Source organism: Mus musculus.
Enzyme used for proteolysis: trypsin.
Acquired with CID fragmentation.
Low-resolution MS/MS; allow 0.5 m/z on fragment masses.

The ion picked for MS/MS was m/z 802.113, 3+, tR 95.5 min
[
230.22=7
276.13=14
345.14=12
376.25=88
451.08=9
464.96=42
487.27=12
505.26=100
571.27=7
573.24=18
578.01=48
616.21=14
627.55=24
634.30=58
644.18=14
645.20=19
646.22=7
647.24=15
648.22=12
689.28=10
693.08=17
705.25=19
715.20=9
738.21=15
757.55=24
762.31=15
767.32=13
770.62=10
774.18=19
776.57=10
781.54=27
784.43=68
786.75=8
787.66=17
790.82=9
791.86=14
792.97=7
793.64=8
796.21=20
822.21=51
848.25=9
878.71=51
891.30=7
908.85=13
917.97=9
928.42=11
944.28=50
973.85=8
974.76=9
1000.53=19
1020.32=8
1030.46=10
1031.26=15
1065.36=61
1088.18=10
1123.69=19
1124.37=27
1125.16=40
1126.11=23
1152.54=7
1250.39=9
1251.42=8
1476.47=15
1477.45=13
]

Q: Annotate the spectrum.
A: 276.13 -> y2, 345.14 -> b1, 464.96 -> b4(2+), 571.27 -> b3, 578.01 -> b6(2+), 627.55 -> b7(2+), 693.08 -> b8(2+), 757.55 -> b9(2+), 762.31 -> y6, 796.21 -> precursor-H2O(3+), 822.21 -> b10(2+), 878.71 -> b11(2+), 891.30 -> y7, 917.97 -> y13(2+), 944.28 -> b12(2+), 973.85 -> y14(2+), 1000.53 -> b13(2+), 1020.32 -> y8, 1030.46 -> y15(2+), 1065.36 -> b14(2+)

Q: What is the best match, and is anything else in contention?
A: [TMT6plex]-DILK[TMT6plex]PEVMEEIMLETR
Probability correct: 99%

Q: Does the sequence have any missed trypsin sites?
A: None were missed.

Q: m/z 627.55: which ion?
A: The ion observed at m/z 627.55 is b7(2+). It represents the first 7 residues (DILKPEV), charge 2+.